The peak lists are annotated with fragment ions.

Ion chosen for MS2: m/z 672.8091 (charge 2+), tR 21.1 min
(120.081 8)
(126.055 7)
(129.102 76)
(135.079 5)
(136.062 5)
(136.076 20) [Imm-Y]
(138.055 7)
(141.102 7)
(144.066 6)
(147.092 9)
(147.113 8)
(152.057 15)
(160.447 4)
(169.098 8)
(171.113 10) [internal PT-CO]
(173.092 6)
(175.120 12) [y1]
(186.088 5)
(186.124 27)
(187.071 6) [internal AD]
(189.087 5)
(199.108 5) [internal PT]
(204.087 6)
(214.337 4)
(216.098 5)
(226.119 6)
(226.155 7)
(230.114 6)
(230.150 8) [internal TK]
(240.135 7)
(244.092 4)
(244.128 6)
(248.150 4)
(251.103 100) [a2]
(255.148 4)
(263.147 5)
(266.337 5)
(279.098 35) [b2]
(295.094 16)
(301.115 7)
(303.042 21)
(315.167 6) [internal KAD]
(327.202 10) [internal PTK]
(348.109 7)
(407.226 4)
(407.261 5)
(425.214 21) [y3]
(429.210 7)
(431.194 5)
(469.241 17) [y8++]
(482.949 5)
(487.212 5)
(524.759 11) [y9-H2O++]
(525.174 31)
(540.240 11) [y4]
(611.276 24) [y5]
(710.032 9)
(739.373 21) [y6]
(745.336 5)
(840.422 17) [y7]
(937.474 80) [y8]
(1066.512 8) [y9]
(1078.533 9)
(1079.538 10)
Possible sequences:
- DYEPTKADSYR - 0.99
Modifications: none; Formula: C58H85N15O22; Calculated mass: 1343.5994 Da; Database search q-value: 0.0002; Precursor neutral mass: 1343.604 Da; Specificity: one end was not made by the enzyme; Order not fixed by the main ion series: D1-Y2, S9-Y10

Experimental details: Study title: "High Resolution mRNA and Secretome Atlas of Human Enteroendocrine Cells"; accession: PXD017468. Origin (species): Homo sapiens. Conditioned medium collected 24 h after 10 µM forskolin stimulation; 10 kDa filtrate peptides desalted by C18 and SCX STAGE tips; nano-LC on Poroshell C18 (95 min gradient), Orbitrap HF-X, data-dependent top-15 HCD. Sample conditions: material: organoid conditioned medium; treatment: forskolin; dose: 10 µM; time: 24 h secretion after 5 days differentiation; extract: 10 kDa filtrate, endogenous peptides. enzyme=trypsin. These are HCD spectra.